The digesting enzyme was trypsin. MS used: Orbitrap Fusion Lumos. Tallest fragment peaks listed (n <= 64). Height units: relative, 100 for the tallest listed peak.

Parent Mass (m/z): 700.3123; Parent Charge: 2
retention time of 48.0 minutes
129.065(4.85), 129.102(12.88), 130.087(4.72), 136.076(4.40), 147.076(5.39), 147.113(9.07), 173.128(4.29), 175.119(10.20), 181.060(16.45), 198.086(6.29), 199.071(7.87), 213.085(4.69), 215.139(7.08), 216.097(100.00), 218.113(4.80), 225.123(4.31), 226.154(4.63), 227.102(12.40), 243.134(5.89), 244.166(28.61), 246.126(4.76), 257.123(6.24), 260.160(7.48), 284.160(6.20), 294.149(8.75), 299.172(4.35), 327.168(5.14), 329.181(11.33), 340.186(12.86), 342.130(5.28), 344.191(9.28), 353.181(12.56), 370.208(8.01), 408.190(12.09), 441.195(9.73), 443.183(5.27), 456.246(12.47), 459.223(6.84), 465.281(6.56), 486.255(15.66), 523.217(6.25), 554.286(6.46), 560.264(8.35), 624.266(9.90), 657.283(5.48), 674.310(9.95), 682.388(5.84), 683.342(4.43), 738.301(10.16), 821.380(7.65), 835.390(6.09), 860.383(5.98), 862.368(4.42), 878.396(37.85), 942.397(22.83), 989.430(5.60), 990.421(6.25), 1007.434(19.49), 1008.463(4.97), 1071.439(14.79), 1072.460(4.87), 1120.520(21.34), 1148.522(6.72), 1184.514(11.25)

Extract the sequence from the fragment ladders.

Neutral mass 1398.610 Da (precursor m/z 700.3123, 2+).

y ladder, read from the C-terminal end, beginning with water plus a proton (19.018):
y1 147.113: +128.095 = K
y2 294.149: +147.036 = M(+15.99)
y3 408.190: +114.041 = N
y4 523.217: +115.027 = D
y5 624.266: +101.049 = T
y6 738.301: +114.035 = N
y8 942.397: +204.096 = perhaps F + G (order unknown)
y9 1071.439: +129.042 = E
y10 1184.514: +113.075 = L/I
Mass difference, last y ion to MH+: 215.10 = perhaps N + T, or Q + S (order unknown)

b ladder, read from the N-terminal end, beginning with a proton (1.007):
b2 216.097: +215.090 = perhaps N + T, or Q + S (order unknown)
b3 329.181: +113.084 = L/I

Reading, N- to C-terminus: [215.090 Da]LE[204.096 Da]NTDNM[Oxidation]K (unresolved stretches are given as masses). Any L could be I.

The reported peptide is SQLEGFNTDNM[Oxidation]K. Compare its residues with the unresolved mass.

215.090 Da is SQ, whose residues add up to 215.091.
204.096 Da is GF, whose residues add up to 204.090.
Calculated mass 1398.609 Da; observed 1398.610 Da.

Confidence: confident, 99%
Identified fragments: 216.097 is b2, 878.396 is y8-64, 942.397 is y8, 1120.520 is y10-64, 1007.434 is y9-64, 1071.439 is y9, 129.102 is y1-18, 408.190 is y3, 329.181 is b3, 1184.514 is y10, 738.301 is y6, 674.310 is y6-64, 624.266 is y5, 441.195 is b4-17, 344.191 is y3-64, 147.113 is y1, 294.149 is y2, 560.264 is y5-64, 199.071 is b2-17, 821.380 is y7-64, 459.223 is y4-64, 198.086 is b2-18, 523.217 is y4, 860.383 is b8-17, 130.087 is y1-17